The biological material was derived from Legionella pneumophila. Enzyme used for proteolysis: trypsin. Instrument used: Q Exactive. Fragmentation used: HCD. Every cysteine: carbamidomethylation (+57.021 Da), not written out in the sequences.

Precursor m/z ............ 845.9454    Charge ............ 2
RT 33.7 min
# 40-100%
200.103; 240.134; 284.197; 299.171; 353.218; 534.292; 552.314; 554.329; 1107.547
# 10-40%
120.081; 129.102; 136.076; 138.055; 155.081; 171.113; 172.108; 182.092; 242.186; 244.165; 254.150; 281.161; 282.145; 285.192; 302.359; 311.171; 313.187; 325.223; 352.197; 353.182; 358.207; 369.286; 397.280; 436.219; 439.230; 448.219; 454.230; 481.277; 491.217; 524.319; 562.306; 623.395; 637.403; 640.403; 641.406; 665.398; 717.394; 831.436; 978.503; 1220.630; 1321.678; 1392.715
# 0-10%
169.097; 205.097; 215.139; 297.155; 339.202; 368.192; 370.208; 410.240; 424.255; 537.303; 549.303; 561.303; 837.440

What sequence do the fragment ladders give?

The uncharged mass of the precursor at m/z 845.9454 (2+) is 1689.876 Da.

We read the y series from the C-terminus, starting from water plus a proton (19.018):
y2 244.165: +225.147 = a gap, perhaps K + P
y3 358.207: +114.042 = N
y5 554.329: +196.122 = a gap, perhaps P + V
y6 717.394: +163.065 = Y
y7 831.436: +114.042 = N
y8 978.503: +147.067 = F
y9 1107.547: +129.044 = E
y10 1220.630: +113.083 = L/I
y11 1321.678: +101.048 = T
y12 1392.715: +71.037 = A
From the final y ion to the whole peptide (MH+): 298.17 = a gap that this step does not resolve

b fragments, read from the N-terminus, starting with one proton (1.007):
b2 200.103: +199.096 = a gap, perhaps A + Q
b3 299.171: +99.068 = V
b4 370.208: +71.037 = A

These singly charged ions give only part of the sequence: [199.096 Da]VATLEFNY[196.122 Da]N[225.147 Da]. L is written for L/I.

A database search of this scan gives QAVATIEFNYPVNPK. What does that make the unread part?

QA accounts for the 199.096 gap (calc. 199.096).
PV accounts for the 196.122 gap (calc. 196.121).
PK accounts for the 225.147 gap (calc. 225.148).
The whole peptide comes to 1689.873 Da, against 1689.876 measured.

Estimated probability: 0.99
Annotated peaks: y2 at 244.165 | y3 at 358.207 | y5 at 554.329 | y6 at 717.394 | y7 at 831.436 | y8 at 978.503 | y9 at 1107.547 | y10 at 1220.630 | y11 at 1321.678 | y12 at 1392.715 | b2 at 200.103 | b3 at 299.171 | b4 at 370.208 | y1-18 at 129.102 | y5-17 at 537.303 | b2-18 at 182.092 | b3-18 at 281.161 | b3-17 at 282.145 | b4-18 at 352.197 | b4-17 at 353.182 | b5-17 at 454.230 | a2 at 172.108 | PVN internal at 311.171 | imm F at 120.081 | imm Y at 136.076